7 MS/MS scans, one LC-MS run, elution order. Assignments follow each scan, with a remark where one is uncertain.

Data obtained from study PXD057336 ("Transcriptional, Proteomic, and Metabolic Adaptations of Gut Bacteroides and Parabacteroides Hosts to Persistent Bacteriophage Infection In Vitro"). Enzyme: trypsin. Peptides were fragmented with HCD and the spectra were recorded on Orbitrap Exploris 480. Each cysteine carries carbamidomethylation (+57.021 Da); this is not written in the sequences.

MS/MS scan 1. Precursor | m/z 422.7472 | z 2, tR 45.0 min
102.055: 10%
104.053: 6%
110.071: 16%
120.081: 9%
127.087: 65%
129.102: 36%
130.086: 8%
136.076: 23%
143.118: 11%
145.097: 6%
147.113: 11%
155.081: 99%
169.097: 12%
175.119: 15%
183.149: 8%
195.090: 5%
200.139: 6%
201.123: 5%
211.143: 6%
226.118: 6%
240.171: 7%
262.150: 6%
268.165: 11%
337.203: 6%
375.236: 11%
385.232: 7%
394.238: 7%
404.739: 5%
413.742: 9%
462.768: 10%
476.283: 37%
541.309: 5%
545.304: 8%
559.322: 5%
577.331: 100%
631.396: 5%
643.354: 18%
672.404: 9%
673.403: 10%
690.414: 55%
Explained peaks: y1 175.12; y2 262.15; y3 375.24; y4 476.28; y5 577.33; y6 690.41; y7 2+ 394.24; b2 155.08; b3 268.17; y5-H2O 559.32; y6-H2O 672.40; y7-H2O 2+ 385.23; a2 127.09; a3 240.17; p-H2O 2+ 413.74; internal PL-CO 183.15; internal IS 201.12; internal PL 211.14
Peptide call: GPLTTISR (high, 99%)
Observed mass: 843.480 Da

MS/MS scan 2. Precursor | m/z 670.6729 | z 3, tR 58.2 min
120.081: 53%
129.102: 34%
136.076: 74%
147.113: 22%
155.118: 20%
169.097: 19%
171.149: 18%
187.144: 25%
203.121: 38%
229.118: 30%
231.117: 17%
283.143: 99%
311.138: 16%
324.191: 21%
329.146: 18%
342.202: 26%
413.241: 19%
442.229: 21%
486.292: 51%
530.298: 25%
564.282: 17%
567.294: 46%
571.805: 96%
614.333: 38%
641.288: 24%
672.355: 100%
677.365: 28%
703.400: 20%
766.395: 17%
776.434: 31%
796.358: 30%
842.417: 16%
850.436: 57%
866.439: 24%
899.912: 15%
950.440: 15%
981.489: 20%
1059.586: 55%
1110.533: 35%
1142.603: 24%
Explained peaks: y1 147.11; y4 564.28; y5 677.37; y6 776.43; y9 1059.59; y9 2+ 530.30; y13 2+ 766.40; y15 2+ 850.44; y15 3+ 567.29; b2 311.14; y1-H2O 129.10; a2 283.14; internal VLE-H2O 324.19; internal VLE 342.20; internal PANQTE 641.29; Imm-F 120.08; Imm-Y 136.08
Peptide call: FYPANQTEPSVVLECKK (fairly high, 90%)
Observed mass: 2008.997 Da

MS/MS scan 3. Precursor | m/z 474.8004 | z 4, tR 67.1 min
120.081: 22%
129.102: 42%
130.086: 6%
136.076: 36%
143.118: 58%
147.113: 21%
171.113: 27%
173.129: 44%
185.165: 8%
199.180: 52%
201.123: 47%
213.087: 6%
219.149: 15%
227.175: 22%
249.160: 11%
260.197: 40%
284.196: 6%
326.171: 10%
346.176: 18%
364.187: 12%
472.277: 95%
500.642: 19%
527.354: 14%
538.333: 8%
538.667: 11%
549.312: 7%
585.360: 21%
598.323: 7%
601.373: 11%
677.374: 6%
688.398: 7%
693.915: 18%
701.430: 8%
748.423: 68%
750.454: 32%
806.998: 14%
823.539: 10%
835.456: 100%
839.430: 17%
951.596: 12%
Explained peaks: y1 147.11; y5 527.35; y8 823.54; y10 951.60; y12 2+ 601.37; y14 2+ 693.92; y15 2+ 750.45; y15 3+ 500.64; y16 2+ 807.00; y16 3+ 538.33; b2 171.11; b3 284.20; y1-H2O 129.10; y1-NH3 130.09; y2-NH3 201.12; a2 143.12; y16 3+ iso1 538.67
Peptide call: AVILLGQHIGAPAKPIVAK (low, 50%); AVILLGQHIGAPAKPLVAK (low, 50%)
The sequence fits with Ile and with Leu.
Observed mass: 1895.172 Da
Likely co-fragmented peptide: ISYIPDIK (2+, m/z 474.77): y2 260.20; b3 364.19; y4 472.28; y5 585.36; y6 748.42; y7 835.46

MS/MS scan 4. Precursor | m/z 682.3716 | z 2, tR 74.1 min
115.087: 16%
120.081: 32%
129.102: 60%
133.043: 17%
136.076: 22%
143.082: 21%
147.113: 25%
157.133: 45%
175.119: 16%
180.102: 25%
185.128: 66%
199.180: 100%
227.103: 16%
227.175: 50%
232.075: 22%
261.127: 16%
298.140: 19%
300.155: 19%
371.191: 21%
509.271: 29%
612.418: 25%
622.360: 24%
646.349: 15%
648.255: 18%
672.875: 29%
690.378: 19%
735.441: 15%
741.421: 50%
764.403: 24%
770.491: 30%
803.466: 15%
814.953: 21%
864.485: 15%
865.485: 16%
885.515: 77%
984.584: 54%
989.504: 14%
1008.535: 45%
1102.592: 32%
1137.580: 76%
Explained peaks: y1 147.11; y4 509.27; y5 622.36; y6 735.44; y7 864.49; y9 1008.54; y10 1137.58; b2 227.18; y1-H2O 129.10; a2 199.18; internal LEG 300.16; Imm-Y 136.08; y7 iso1 865.49
Peptide call: LLEGSEIIAQYK (fairly high, 90%)
Taxon: Bacteroides intestinalis; Observed mass: 1362.729 Da

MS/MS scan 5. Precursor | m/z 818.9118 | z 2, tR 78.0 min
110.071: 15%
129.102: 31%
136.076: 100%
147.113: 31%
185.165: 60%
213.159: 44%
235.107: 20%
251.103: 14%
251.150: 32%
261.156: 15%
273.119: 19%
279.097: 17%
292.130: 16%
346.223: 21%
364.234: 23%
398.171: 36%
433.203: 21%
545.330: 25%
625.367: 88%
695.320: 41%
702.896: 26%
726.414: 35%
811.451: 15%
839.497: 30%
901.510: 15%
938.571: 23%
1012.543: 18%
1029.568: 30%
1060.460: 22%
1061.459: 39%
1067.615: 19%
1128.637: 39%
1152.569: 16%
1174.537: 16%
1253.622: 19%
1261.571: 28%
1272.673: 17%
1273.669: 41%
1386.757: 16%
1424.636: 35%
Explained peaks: y1 147.11; y2 261.16; y6 625.37; y7 726.41; y8 839.50; y9 938.57; y10 1067.62; b2 279.10; y1-H2O 129.10; a2 251.10; Imm-Y 136.08
Peptide call: YDYQEVITPPIGNK (high, 99%)
Observed mass: 1635.809 Da

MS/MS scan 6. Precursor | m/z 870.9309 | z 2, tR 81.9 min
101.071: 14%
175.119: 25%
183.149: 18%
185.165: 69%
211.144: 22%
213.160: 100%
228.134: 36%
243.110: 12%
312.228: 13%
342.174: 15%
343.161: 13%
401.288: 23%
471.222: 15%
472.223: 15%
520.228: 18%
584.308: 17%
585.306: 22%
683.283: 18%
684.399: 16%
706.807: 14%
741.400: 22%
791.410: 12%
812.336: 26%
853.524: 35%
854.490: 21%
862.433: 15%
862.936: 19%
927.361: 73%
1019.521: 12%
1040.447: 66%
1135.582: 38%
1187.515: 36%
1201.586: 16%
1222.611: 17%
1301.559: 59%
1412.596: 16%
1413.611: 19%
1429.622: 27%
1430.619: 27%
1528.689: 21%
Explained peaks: y1 175.12; y4 520.23; y6 812.34; y7 927.36; y8 1040.45; y9 1187.52; y10 1301.56; y11 1429.62; y12 1528.69; b2 213.16; b3 312.23; y11-NH3 1412.60; a2 185.17; internal VQ 228.13; internal QN 243.11; Imm-Q 101.07; y11-NH3 iso1 1413.61; y11 iso1 1430.62
Peptide call: VIVQNFIDEYCQGR (fairly high, 90%)
Observed mass: 1739.847 Da

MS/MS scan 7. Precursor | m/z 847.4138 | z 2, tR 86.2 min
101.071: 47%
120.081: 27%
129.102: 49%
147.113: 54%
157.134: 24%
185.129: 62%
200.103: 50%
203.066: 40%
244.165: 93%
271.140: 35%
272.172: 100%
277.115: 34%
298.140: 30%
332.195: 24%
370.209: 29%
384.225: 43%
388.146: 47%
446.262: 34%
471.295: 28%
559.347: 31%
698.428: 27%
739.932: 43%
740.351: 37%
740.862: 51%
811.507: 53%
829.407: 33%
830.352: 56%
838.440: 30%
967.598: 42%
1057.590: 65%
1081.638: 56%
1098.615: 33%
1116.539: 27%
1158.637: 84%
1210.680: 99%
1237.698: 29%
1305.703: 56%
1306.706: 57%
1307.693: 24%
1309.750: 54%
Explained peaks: y1 147.11; y3 332.20; y1-H2O 129.10; Imm-Q 101.07; Imm-F 120.08
Peptide call: APTAQEIEDM(ox)LFANK (low, 50%)
Observed mass: 1692.813 Da
Likely co-fragmented peptide: IAAQVENGVLNINLPK (2+, m/z 846.98): b2 185.13; y2 244.17; b4 384.23; y4 471.30; y7 811.51; y9 967.60; y10 1081.64; y11 1210.68; y12 1309.75